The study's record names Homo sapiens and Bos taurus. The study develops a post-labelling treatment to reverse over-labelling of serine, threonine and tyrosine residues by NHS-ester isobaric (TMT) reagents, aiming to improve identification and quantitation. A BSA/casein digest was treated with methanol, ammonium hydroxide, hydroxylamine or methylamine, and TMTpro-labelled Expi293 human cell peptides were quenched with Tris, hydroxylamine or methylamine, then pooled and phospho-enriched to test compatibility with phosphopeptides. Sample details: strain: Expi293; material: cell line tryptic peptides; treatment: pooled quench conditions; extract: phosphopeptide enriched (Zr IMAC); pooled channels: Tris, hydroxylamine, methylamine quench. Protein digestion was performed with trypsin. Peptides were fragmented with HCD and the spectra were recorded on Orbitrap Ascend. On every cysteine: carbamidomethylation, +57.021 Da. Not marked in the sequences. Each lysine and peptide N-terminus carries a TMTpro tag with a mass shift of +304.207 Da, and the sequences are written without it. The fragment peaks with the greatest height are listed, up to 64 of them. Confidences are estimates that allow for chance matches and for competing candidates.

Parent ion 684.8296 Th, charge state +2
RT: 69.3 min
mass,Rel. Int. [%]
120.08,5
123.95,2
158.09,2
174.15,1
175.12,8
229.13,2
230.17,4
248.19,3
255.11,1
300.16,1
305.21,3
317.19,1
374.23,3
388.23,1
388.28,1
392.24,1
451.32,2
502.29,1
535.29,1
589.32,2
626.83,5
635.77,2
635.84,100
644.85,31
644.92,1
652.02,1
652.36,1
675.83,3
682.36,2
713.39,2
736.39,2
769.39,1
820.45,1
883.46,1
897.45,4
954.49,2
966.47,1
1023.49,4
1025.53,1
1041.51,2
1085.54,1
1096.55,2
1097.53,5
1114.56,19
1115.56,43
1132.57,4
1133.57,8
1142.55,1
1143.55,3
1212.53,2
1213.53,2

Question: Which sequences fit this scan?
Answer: S(+79.97)QSFFAAAR (prob. 98%)

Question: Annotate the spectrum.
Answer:
120.08  immonium F
158.09  y1-NH3
175.12  y1
229.13  y2-NH3
300.16  y3-NH3
305.21  cleaved tag
317.19  y3
388.23  y4
502.29  b2-H3PO4
535.29  y5
589.32  b3-H3PO4
635.84  precursor-H3PO4++
675.83  precursor-H2O++
682.36  y6
736.39  b4-H3PO4
769.39  y7
883.46  b5-H3PO4
897.45  y8
954.49  b6-H3PO4
1025.53  b7-H3PO4

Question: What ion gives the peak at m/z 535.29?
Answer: The peak at m/z 535.29 comes from y5, that is, the last 5 residues (FAAAR), charge 1+.

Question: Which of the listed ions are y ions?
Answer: y1, y3, y4, y5, y6, y7 and y8.

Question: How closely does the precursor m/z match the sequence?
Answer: The m/z should be 684.8353 in theory, so the error is -8.3 ppm.

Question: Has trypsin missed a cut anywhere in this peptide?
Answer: No missed cleavages.